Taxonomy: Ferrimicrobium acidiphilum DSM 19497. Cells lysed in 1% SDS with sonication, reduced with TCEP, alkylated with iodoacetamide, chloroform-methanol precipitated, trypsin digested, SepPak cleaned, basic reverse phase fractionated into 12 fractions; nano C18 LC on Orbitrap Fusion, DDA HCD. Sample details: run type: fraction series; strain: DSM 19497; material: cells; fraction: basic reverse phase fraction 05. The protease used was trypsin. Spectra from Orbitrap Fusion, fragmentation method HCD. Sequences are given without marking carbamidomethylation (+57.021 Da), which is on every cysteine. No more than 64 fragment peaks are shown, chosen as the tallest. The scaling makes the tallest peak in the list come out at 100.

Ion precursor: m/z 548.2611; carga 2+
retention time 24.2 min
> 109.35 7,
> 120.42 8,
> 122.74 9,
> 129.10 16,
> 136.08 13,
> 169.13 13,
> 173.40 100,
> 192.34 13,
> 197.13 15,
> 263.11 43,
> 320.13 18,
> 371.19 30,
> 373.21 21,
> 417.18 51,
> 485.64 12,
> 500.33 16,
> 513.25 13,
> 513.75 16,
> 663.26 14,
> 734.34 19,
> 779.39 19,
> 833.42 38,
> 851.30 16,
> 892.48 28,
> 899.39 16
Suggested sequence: VPPGPGSSPGPM[Oxidation] (75%); alternatively other (25%)
Precursor neutral mass: 1094.508 Da
What each peak is: 169.13 is a2, 197.13 is b2, 263.11 is y2, 320.13 is y3, 417.18 is y4, 833.42 is b10, 899.39 is y10